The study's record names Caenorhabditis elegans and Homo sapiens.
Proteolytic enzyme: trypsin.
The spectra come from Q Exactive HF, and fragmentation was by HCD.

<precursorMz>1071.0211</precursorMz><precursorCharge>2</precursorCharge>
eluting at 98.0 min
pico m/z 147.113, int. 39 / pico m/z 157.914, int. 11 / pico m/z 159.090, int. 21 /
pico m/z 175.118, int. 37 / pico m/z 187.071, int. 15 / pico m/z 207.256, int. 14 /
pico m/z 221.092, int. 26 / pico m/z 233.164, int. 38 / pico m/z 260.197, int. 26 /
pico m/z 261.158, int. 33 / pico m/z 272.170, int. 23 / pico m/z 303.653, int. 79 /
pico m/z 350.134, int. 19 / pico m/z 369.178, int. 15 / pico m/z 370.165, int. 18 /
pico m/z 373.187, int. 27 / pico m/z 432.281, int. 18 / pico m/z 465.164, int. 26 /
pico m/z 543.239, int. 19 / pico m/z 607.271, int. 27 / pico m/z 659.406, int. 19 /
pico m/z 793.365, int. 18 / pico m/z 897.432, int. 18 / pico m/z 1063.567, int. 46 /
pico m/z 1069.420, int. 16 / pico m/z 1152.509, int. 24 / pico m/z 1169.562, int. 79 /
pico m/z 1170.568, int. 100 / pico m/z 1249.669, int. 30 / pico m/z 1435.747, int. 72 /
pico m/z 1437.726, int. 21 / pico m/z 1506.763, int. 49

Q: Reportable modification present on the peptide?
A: Nope.

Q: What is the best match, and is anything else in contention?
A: {"YGEDGLAGESVEFQNLATLK": "99%"}

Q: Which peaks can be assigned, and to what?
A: y1 at 147.113 | b2 at 221.092 | y2 at 260.197 | b3 at 350.134 | y4 at 432.281 | b4 at 465.164 | y6 at 659.406 | y9 at 1063.567 | y11 at 1249.669 | y13 at 1435.747 | y14 at 1506.763

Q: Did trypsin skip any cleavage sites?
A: None present.